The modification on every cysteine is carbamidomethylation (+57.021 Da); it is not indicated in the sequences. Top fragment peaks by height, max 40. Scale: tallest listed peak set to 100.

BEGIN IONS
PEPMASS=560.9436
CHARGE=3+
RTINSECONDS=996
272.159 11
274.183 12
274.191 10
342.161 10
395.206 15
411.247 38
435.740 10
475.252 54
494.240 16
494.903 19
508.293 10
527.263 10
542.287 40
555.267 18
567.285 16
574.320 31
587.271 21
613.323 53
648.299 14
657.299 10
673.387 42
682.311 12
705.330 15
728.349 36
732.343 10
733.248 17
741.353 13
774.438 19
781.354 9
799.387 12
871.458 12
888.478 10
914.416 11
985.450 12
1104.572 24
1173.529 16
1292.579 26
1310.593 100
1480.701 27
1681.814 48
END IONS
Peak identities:
* 1310.593 = y12
* 613.323 = y5
* 542.287 = y4
* 411.247 = y3
* 728.349 = y6
* 1480.701 = y14
* 1292.579 = y12-H2O
* 587.271 = y11²⁺
* 555.267 = p-NH3³⁺
* 494.240 = y14³⁺
* 1173.529 = y11
* 395.206 = internal AVHS
* 705.330 = y13²⁺
* 799.387 = y7
* 985.450 = y9
* 914.416 = y8
* 272.159 = b3
* 508.293 = b5
* 732.343 = y14-NH3²⁺
* 527.263 = y15³⁺
* 274.191 = y2
Best candidate: TVAVHSTADADAMHVR
Assignment confidence: almost certain
Modified residues: none
Formula: C69H113N23O24S
Monoisotopic mass: 1679.8050 Da
Explained intensity: 57%
Bond coverage: 13 of 15
Protein: Biotin carboxylase (accC, Q57DK3)
Residues: 28-43
Looks chimeric with: AYNTVVPSSGK/2 at m/z 561.79, with y5 475.252, y6 574.320, y7 673.387, y8 774.438, y9 888.478

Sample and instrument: The sample material stems from Brucella abortus. Sample conditions: material: cell lysate; extract: Strep-tag affinity pull-down of MpcA (MagStrep XT beads). Proteins were subjected to digestion with trypsin. For these measurements the instrument was timsTOF Pro.